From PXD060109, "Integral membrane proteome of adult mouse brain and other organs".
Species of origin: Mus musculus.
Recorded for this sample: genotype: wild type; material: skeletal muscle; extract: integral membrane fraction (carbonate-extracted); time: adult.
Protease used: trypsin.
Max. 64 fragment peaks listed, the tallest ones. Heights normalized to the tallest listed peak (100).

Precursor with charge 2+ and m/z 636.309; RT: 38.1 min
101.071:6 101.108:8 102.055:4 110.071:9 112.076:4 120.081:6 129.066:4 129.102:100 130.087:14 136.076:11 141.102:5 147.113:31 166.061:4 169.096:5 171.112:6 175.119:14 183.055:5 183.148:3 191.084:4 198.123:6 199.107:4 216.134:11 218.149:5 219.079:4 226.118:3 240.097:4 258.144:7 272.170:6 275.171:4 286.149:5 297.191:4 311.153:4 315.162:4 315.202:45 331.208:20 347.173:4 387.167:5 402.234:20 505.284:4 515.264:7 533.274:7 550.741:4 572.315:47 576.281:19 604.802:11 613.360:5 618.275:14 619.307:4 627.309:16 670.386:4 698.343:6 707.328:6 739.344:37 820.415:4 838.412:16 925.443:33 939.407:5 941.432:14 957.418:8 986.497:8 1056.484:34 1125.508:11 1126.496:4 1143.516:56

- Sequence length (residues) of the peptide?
  Peptide length = 11 residues.

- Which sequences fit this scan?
  #1 KSMSVYC(pam)SPAK [fairly high, 90%]

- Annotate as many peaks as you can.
  101.108 (a1) | 129.102 (y1-18) | 130.087 (y1-17) | 136.076 (immonium Y) | 141.102 (internal-PA-28) | 147.113 (y1) | 169.096 (internal-PA) | 191.084 (internal-SM-28) | 198.123 (b2-18) | 199.107 (b2-17) | 216.134 (b2) | 218.149 (y2) | 219.079 (internal-SM) | 297.191 (y3-18) | 315.202 (y3) | 347.173 (b3) | 402.234 (y4) | 505.284 (a5) | 515.264 (b5-18) | 533.274 (b5) | 576.281 (y5) | 627.309 (p-18(2+)) | 739.344 (y6) | 838.412 (y7) | 925.443 (y8) | 939.407 (b8-18) | 957.418 (b8) | 1056.484 (y9) | 1125.508 (b10) | 1126.496 (y10-17) | 1143.516 (y10)

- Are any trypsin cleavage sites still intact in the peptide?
  1, C-terminal to K1.

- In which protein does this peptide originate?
  Sarcoplasmic/endoplasmic reticulum calcium ATPase 1 (Atp2a1, Q8R429), residues 492 to 502.

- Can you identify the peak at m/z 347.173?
  Assignment for m/z 347.173: b3, i.e. the first 3 residues (KSM), charge 1+.